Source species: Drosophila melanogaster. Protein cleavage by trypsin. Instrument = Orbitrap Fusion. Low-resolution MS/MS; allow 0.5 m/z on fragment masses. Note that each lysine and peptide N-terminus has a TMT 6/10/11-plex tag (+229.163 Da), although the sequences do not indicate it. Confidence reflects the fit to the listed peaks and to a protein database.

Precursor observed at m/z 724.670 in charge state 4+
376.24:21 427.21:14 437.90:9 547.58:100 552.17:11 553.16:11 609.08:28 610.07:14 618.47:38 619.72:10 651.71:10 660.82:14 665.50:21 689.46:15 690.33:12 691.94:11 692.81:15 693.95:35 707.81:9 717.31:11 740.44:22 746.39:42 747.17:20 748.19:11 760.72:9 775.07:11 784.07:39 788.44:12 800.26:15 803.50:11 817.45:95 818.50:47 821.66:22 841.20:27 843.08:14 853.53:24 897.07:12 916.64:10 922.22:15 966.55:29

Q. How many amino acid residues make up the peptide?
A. A total of 25 residues.

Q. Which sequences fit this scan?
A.
* GVPQEIIHLIGQGISAHVAGAAGNK [almost certain]

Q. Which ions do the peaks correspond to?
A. y7 (817.45), y7 isotope (818.50), y6 (746.39), y15++ (784.07), y4 (618.47), b11++ or b18+++ (693.95), b7 (966.55), b9++ (609.08), b6 (853.53), b5 (740.44), b10++ (665.50), y1 (376.24), b16++ (922.22), y5 (689.46), b14++ (843.08), y17++ (897.07), y8 (916.64)

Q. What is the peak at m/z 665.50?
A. m/z 665.50: b10++, the first 10 residues (GVPQEIIHLI), charge 2+.

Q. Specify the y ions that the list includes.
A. y1, y4, y5, y6, y7, y8, y15 and y17.

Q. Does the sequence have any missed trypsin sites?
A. It has none.

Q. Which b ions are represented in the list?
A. b5, b6, b7, b9, b10, b14 and b16.